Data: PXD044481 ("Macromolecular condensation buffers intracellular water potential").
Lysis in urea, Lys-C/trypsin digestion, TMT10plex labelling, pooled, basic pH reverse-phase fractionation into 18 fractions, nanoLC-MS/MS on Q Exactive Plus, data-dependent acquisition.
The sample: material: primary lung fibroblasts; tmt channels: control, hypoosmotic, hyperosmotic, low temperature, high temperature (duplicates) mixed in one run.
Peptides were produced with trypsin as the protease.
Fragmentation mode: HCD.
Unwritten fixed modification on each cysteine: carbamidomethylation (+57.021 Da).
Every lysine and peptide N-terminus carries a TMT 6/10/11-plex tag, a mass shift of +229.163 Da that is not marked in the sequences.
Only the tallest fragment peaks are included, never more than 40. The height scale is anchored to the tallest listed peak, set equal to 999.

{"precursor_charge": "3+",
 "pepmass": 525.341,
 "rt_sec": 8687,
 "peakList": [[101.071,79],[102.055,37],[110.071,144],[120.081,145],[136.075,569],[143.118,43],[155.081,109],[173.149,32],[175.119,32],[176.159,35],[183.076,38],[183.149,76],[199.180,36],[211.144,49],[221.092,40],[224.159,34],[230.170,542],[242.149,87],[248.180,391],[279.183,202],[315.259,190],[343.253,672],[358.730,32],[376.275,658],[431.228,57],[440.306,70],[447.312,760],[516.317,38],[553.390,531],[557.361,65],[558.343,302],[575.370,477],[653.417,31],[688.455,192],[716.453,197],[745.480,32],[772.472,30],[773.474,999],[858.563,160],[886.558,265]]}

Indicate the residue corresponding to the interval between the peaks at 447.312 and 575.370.
gap=128.058; residue=glutamine (Q); residue mass=128.059

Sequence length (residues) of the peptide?
Number of residues: 10.

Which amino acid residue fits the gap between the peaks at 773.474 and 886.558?
The residue mass of leucine or isoleucine (L/I) is 113.084, which matches the gap of 113.084.

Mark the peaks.
376.28: y1 +K, 447.31: y2 +A, 224.16: y2(2+), 575.37: y3 +Q, 688.46: y4 +L, 858.56: y6 +GL, 343.25: b1 +L, 440.31: b2 +P, 553.39: b3 +L, 716.45: b4 +Y, 773.47: b5 +G, 886.56: b6 +L, 557.36: y3-18, 558.34: y3-17, 315.26: a1, 745.48: a5, 183.15: internal-PL-28, 211.14: internal-PL, 221.09: internal-YG, 242.15: internal-LQ, 431.23: internal-PLYG, 101.07: Imm-Q, 136.08: Imm-Y, 230.17: intact tag

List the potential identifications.
LPLYGLLQAK (99%)

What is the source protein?
Late secretory pathway protein AVL9 homolog (Avl9, Q80U56), residues 124 to 133.